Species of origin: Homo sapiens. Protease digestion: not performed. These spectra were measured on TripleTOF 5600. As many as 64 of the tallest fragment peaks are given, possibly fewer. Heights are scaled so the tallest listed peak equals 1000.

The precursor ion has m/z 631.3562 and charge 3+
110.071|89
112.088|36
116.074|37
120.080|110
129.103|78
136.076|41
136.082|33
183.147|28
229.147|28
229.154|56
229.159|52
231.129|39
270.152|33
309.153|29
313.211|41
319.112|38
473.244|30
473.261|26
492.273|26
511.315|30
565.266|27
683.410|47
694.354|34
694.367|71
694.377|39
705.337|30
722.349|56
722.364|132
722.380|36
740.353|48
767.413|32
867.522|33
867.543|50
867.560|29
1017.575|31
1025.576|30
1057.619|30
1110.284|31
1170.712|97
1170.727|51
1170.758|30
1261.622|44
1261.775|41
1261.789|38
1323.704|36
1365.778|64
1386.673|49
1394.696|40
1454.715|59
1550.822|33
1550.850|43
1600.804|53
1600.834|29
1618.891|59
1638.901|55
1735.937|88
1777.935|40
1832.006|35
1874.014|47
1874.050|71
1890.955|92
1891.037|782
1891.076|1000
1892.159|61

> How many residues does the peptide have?
Residues: 17.

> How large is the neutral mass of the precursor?
Take the m/z, subtract 1.00728, multiply what remains by 3, and you get 1891.047 Da.

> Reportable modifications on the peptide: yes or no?
No, none.

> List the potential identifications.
{"RPPGQGEFRALNARLPL": "99%"}

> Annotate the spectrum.
229.154: y2, 683.410: y6, 867.543: y8, 1170.712: y10, 1638.901: y15, 1735.937: y16, 722.364: b7, 1323.704: b12, 1394.696: b13, 1550.822: b14, 705.337: b7-17, 767.413: b14-17(2+), 694.367: a7, 112.088: R-17 immonium, 120.080: F immonium

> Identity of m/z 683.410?
The m/z 683.410 peak is y6, meaning the last 6 residues (NARLPL), charge 1+.

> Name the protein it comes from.
Interleukin-2 receptor subunit beta (IL2RB, P14784), residues 515 to 531.

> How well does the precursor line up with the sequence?
Since the calculated m/z is 631.3586, the error works out to -3.8 ppm.